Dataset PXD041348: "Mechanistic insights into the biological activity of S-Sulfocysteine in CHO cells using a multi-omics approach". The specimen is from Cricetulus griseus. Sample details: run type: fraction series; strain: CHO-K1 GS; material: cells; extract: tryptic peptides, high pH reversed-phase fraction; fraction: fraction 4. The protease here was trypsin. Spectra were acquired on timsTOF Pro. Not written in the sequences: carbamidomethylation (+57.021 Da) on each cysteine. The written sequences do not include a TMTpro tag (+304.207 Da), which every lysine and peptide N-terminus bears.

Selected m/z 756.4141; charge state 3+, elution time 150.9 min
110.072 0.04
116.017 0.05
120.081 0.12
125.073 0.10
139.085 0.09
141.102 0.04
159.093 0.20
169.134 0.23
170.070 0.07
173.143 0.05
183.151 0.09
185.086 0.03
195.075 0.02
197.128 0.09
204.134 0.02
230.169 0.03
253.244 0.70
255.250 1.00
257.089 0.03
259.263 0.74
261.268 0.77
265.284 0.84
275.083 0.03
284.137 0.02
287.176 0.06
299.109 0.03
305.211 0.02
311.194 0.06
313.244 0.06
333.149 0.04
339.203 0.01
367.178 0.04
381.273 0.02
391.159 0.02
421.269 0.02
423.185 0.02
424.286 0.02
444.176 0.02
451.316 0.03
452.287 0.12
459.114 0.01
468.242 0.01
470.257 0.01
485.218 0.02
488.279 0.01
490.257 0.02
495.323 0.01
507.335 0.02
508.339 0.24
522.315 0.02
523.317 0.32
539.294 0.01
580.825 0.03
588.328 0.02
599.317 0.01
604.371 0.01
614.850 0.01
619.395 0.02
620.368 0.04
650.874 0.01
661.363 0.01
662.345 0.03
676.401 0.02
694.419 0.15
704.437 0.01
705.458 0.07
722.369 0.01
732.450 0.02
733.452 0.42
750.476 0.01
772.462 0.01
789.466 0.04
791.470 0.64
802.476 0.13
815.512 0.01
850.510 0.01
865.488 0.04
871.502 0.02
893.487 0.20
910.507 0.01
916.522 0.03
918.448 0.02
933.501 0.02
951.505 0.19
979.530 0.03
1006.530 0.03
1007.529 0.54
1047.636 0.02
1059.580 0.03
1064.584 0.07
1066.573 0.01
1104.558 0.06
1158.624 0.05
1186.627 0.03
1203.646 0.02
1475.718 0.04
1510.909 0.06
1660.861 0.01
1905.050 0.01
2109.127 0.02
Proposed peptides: {"FAPICNPVLCPWGK": "99%"}
Modified residues: only the fixed ones; Molecular formula: C93[13C]14H165N21[15N]4O24S2; Precursor mass error: -2.1 ppm; Bonds covered: 12 of 13; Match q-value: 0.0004; Neutral mass: 2266.220 Da; Order not shown by the fragments: P7-V8
Fragment ions:
791.470 → y4
1007.529 → b6
733.452 → b4
523.317 → b2
508.339 → y2
159.093 → immonium W
893.487 → b5
951.505 → y5
694.419 → y3
120.081 → immonium F
452.287 → b1
1064.584 → y6
705.458 → a4
865.488 → a5
620.368 → b3
1186.627 → b8-NH3
979.530 → a6
451.316 → y1
485.218 → internal PICN
305.211 → tag ion
1203.646 → b8
424.286 → a1
339.203 → y3-NH3²⁺
495.323 → a2